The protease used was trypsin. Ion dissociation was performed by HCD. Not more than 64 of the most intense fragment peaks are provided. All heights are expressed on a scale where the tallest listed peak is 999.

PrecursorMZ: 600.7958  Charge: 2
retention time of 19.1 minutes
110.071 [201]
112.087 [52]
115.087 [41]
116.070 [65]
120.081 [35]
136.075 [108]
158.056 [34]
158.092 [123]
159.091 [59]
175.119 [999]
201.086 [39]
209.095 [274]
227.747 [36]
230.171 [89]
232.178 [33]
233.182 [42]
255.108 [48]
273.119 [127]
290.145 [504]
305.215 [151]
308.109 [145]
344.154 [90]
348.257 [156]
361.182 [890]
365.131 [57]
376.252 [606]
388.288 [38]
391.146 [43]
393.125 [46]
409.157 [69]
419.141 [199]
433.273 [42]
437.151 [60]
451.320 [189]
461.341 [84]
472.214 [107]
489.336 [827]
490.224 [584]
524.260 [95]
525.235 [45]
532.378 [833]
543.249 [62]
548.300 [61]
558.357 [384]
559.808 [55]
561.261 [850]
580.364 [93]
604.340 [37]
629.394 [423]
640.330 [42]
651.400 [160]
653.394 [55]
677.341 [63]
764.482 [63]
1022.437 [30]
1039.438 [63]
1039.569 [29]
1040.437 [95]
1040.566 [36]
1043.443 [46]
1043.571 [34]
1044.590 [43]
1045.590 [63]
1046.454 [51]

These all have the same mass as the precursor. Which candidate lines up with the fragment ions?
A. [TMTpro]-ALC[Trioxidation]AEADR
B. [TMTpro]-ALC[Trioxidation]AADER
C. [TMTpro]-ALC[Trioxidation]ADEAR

[TMTpro]-ALC[Trioxidation]AEADR, listed as A. The number of matched b and y ions is 8 for A, 6 for B and 6 for C.

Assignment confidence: probable
Explained peaks:
112.09	R-NH3 immonium
158.09	y1-NH3
175.12	y1
201.09	int(AE)
273.12	y2-NH3
290.15	y2
305.22	whole tag
344.15	y3-NH3
348.26	a1
361.18	y3
376.25	b1
461.34	a2
472.21	y4-H2O
489.34	b2
490.22	y4
543.25	y5-H2O
561.26	y5
640.33	b3